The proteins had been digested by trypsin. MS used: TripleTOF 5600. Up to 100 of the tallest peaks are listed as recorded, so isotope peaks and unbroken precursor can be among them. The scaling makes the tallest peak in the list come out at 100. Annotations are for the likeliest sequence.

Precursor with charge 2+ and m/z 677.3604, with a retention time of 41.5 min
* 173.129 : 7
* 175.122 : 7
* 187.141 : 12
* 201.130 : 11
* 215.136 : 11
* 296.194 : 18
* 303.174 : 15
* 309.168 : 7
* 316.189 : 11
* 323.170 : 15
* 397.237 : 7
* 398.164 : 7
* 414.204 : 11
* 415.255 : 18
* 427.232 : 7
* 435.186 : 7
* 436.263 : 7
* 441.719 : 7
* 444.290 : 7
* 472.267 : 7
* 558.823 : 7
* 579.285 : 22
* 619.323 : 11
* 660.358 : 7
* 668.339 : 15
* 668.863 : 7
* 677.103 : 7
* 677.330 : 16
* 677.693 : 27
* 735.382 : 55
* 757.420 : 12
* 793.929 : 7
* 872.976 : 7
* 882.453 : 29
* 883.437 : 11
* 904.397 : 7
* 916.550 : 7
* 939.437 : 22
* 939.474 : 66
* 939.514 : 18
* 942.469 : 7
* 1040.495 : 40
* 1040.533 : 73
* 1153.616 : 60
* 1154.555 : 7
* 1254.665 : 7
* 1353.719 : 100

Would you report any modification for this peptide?
Modifications to report: none.

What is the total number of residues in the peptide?
Its length is 12 residues.

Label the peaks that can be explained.
175.122 is y(1) +R | 303.174 is y(2) +Q | 579.285 is y(4) +FE | 735.382 is y(6) +GV | 882.453 is y(7) +F | 441.719 is y(7)^2+ | 939.474 is y(8) +G | 1040.533 is y(9) +T | 1153.616 is y(10) +I | 1254.665 is y(11) +T | 415.255 is b(4) | 414.204 is y(3)-18 | 660.358 is y(5)-18 | 619.323 is y(11)-17^2+ | 296.194 is b(3)-18 | 757.420 is b(8)-18 | 173.129 is a(2) | 668.863 is prec-17^2+ | 1353.719 is prec | 316.189 is internal TIT

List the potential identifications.
VTITGFGVFEQR [very strong, 99%]

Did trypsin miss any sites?
No site was missed.

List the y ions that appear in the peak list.
y1, y2, y4, y6, y7, y8, y9, y10 and y11.

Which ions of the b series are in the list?
b4.

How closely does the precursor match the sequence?
The deviation from the calculated m/z of 677.3617 is -1.9 ppm.